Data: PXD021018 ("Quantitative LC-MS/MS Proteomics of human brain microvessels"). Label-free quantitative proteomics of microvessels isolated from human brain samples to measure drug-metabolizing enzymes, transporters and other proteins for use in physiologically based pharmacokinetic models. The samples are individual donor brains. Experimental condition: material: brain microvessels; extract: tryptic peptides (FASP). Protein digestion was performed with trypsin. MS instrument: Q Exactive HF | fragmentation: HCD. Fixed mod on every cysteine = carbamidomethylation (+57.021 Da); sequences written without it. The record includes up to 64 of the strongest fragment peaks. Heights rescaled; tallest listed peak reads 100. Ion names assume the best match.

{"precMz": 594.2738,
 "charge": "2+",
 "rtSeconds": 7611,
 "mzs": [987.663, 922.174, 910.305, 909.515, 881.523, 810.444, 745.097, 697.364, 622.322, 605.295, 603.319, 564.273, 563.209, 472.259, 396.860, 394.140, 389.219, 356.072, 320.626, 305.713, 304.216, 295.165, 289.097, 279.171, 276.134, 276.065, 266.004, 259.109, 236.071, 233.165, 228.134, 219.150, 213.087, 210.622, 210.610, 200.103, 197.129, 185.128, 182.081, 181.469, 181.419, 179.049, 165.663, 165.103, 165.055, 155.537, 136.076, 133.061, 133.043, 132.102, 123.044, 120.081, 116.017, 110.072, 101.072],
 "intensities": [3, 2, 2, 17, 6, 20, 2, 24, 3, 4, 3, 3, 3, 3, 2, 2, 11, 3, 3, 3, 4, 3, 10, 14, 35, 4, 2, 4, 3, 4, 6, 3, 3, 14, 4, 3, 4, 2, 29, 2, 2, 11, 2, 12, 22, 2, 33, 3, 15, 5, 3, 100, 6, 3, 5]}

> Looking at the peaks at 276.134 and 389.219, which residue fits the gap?
The difference is 113.085, which corresponds to leucine or isoleucine (L/I), residue mass 113.084.

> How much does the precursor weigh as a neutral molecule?
Taking the proton mass 1.00728 off the m/z and then multiplying by 2 gives 1186.533 Da.

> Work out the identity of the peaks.
y1 (182.081) | y2 (295.165) | b2 (276.134) | b3 (389.219) | b5 (605.295) | b2-NH3 (259.109) | b4-H2O (472.259) | internal DC (276.065) | internal CQ (289.097) | imm. Q (101.072) | imm. F (120.081) | imm. C(cam) (133.043) | imm. Y (136.076)

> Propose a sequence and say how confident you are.
1. FQLTDCQIY 0.98

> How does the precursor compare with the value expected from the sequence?
Referenced to the computed m/z of 594.2737, the error is +0.2 ppm.

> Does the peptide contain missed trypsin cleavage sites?
Missed sites: 0.

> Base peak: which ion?
It is imm. F at m/z 120.081: the immonium ion of phenylalanine.